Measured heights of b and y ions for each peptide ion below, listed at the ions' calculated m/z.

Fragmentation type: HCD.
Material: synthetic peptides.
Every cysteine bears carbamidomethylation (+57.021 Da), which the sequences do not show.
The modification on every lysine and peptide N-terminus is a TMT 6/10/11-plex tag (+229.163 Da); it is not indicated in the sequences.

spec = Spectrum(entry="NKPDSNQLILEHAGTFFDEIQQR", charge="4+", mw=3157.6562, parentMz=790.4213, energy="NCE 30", mz=[175.1190,303.1775,344.2131,351.2392,431.2361,457.2790,500.7950,544.3202,557.8165,616.6842,621.8458,640.3632,659.3704,673.3628,678.3878,693.0529,701.4710,724.8495,734.9298,742.0757,788.3897,791.4719,829.4409,855.9932,872.4550,902.4548,910.1497,913.5507,924.5226,935.4581,952.8359,960.0412,1082.5265,1123.5636,1183.5742,1229.6035,1240.5957,1311.6328,1448.6917,1577.7343,1690.8184], intensity=[8,4,2,13,8,55,3,11,11,60,59,48,23,32,100,14,2,21,90,9,21,47,15,100,10,2,2,3,7,40,2,1,34,8,21,4,89,56,10,5,4], annotation=["y1+","y2+","b1+","b2++","y3+","b4++","b5++","y4+","b6++","b12+++","b7++","b13+++","b14+++","y5+","b8++","b15+++","b2+","y12++","b9++","b16+++","y6+","b10++","b18+++","b11++","b19+++","y15++","b20+++","b4+","b12++","y7+","b21+++","b13++","y8+","y19++","y9+","y21++","y10+","y11+","y12+","y13+","y14+"])

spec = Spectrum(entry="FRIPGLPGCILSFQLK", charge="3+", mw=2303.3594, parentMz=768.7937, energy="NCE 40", mz=[267.1735,376.2757,377.2386,400.7527,457.2947,489.3598,505.8211,533.3397,534.3318,614.3471,617.4184,646.4238,670.8892,727.4312,764.4868,770.9472,800.4980,844.4814,851.5188,908.5107,913.5821,964.6029,1067.6564,1077.6869,1227.6870,1237.7177,1294.7390,1340.7710,1391.7919,1453.8551,1540.8871], intensity=[9,84,4,11,15,70,10,18,18,100,40,8,32,21,36,11,14,2,73,4,34,35,11,6,15,2,2,6,4,1,1], annotation=["b2++","y1+","b1+","b5++","b6++","y2+","b7++","b2+","b8++","b9++","y3+","b3+","b10++","b11++","y4+","b12++","b5+","b13++","y5+","b14++","b6+","y6+","b8+","y7+","b9+","y8+","y9+","b10+","y10+","b11+","b12+"])

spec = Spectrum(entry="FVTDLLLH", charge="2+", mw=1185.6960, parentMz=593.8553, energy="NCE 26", mz=[156.0768,269.1608,377.2386,382.2449,476.3070,495.3289,577.3547,692.3817,805.4657,918.5498,1031.6338], intensity=[100,28,2,3,3,8,1,34,45,94,95], annotation=["y1+","y2+","b1+","y3+","b2+","y4+","b3+","b4+","b5+","b6+","b7+"])